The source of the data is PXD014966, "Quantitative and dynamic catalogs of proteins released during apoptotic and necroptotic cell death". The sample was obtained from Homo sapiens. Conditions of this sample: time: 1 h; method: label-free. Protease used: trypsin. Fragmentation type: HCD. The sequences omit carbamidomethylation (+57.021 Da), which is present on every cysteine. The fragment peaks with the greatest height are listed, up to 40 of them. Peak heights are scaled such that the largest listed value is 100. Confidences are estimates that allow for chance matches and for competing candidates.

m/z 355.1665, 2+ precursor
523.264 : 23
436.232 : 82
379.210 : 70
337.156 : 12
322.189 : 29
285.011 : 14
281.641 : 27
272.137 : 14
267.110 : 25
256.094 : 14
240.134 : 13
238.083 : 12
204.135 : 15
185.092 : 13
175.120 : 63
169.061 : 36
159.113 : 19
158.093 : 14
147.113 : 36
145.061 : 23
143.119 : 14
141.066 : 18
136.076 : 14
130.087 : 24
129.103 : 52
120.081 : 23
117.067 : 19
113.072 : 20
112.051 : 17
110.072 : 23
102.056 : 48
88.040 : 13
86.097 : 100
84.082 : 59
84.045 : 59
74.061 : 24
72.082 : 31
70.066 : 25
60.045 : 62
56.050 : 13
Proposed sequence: EGSGGFR (prob. 0.99)
PTMs: none
Theoretical neutral mass: 708.3191 Da
Mass error: -0.9 ppm
Protein: Translin-associated protein X (TSNAX, Q99598)
Protein's organism: Homo sapiens
Order not fixed by the main ion series: E1-G2
Labelled peaks: 175.120 (y1+), 322.189 (y2+), 379.210 (y3+), 436.232 (y4+), 523.264 (y5+), 158.093 (y1-NH3+), 281.641 (y6-H2O++), 169.061 (b2-H2O+), 256.094 (b3-H2O+), 102.056 (a1+), 60.045 (immonium S), 84.045 (immonium E-H2O), 120.081 (immonium F)